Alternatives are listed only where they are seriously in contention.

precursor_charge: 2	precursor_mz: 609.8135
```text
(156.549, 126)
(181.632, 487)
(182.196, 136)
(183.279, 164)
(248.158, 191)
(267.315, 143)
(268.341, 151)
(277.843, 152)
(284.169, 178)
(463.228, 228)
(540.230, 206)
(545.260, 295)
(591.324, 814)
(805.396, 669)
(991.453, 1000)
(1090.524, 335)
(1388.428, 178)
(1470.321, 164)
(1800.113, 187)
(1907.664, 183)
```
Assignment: KVGEPTTEETK
Match confidence: 90%
Modified residues: none
Error: -1.2 ppm
Share of listed intensity explained: 37%
Bonds covered: 4 of 10
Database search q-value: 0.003
Source protein: Peroxisomal membrane protein PEX30 (PEX30, Q06169)
Observed mass: 1217.612 Da
Explained peaks: 991.453 y9; 805.396 y7; 1090.524 y10; 248.158 y2

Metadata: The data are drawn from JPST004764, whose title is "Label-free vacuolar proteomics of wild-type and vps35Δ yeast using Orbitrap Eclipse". Material from Saccharomyces cerevisiae was analysed. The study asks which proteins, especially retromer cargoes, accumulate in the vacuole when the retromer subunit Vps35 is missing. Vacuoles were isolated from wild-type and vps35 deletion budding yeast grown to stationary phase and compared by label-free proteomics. Conditions of this sample: strain: BY4741; material: isolated vacuoles; genotype: vps35 deletion; time: stationary phase. The digesting enzyme was trypsin. Instrument: Orbitrap Eclipse; fragmentation: HCD.